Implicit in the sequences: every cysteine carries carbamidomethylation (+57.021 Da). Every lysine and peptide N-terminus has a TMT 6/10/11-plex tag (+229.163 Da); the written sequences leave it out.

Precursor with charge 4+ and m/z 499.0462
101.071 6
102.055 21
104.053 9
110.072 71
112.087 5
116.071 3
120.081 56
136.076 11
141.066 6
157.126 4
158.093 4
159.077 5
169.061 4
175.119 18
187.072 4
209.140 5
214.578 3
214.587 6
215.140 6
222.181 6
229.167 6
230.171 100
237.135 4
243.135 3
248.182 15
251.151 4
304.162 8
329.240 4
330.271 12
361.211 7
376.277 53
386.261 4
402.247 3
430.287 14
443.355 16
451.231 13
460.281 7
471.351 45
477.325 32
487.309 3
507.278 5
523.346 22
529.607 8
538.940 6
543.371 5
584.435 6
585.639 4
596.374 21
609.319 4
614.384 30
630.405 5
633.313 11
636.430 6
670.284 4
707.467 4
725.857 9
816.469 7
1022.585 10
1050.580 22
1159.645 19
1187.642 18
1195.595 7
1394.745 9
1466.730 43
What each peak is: {"y_1 +K": 376.277, "y_2 +F": 523.346, "y_3 +L": 636.430, "y_4 +A": 707.467, "b_1 +V": 329.240, "b_2 +T": 430.287, "b_3 +L": 543.371, "b_4 +S": 630.405, "b_6 +EG": 816.469, "b_8 +PH": 1050.580, "b_9 +H": 1187.642, "a_8": 1022.585, "a_9": 1159.645, "Imm-E": 102.055, "Imm-H": 110.072, "Imm-F": 120.081, "tag ion": 230.171}
Likeliest peptide: VTLSEGPHHVALFK
Assignment confidence: 0.99
Mods: only the fixed ones; Molecular formula: C87[13C]8H151N21[15N]2O23; Precursor error: -0.3 ppm; Taxon: Homo sapiens; Precursor neutral mass: 1992.156 Da; Residues whose order the peaks leave open: E5-G6, P7-H8

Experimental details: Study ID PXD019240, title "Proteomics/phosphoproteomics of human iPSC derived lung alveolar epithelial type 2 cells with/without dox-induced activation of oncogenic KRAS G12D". The specimen is from Homo sapiens. The sample: strain: iPSC line with NKX2-1 GFP and SFTPC tdTomato reporters; material: iPSC-derived alveolar epithelial type 2 cells; genotype: doxycycline-inducible KRAS G12D in AAVS1; extract: whole proteome; tmt mix: doxycycline vs vehicle. The digesting enzyme was trypsin. Tandem mass spectra were obtained on Q Exactive HF-X. Fragment peaks have been charge-reduced to 1+ wherever their charge could be determined.